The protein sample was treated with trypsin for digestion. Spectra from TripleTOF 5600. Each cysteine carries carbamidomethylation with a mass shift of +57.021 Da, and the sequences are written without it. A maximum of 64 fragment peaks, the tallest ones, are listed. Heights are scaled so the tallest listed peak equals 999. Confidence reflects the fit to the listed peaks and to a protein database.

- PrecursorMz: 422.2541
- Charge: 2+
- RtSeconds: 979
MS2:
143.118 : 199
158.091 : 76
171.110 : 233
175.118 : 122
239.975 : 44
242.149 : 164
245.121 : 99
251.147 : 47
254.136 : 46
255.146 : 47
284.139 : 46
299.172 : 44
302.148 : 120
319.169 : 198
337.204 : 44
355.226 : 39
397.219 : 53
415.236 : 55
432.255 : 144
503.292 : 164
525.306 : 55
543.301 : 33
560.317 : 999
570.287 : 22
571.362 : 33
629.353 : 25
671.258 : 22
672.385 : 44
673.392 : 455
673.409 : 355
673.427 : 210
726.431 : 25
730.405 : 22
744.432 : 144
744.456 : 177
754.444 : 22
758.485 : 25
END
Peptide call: VALGALGSR 99%
Elemental formula: C36H66N12O11; Calculated monoisotopic mass: 842.4974 Da; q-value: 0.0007; Order not shown by the fragments: G7-S8
Peak identities:
a2	143.118
y1-NH3	158.091
b2	171.110
y1	175.118
int. ALG	242.149
y2-NH3	245.121
int. GALG	299.172
y3-NH3	302.148
y3	319.169
y7^2	337.204
y4-NH3	415.236
y4	432.255
y5	503.292
y6	560.317
y7	673.392
y8-H2O	726.431
y8	744.432